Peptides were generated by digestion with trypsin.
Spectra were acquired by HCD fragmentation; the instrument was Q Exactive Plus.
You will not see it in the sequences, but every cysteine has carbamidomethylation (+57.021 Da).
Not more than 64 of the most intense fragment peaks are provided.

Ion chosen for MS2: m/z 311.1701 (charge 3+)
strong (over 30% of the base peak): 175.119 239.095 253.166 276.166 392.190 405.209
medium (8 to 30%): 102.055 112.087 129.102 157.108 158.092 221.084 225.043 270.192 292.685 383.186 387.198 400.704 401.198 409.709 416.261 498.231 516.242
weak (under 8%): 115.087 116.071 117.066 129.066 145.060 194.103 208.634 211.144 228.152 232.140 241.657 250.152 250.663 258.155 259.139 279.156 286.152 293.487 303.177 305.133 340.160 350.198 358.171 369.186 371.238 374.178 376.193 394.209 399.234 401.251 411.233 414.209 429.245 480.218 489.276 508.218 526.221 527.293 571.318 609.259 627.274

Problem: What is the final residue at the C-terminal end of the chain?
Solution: Arginine (R)

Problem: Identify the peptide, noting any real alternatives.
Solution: LREQETR (confidence 0.99)

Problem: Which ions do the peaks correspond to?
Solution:
ion	m/z
y2	276.166
y3	405.209
y1	175.119
b2-NH3	253.166
y6²⁺	409.709
y6-NH3²⁺	401.198
immonium E	102.055
y3-H2O	387.198
y1-NH3	158.092
b2	270.192
y4-NH3	516.242
y1-H2O	157.108
immonium R-NH3	112.087
y6-H2O²⁺	400.704
y2-NH3	259.139
b4	527.293
b3	399.234
y3-H2O²⁺	194.103
a3	371.238
int RE	286.152
y2-H2O	258.155
int REQ	414.209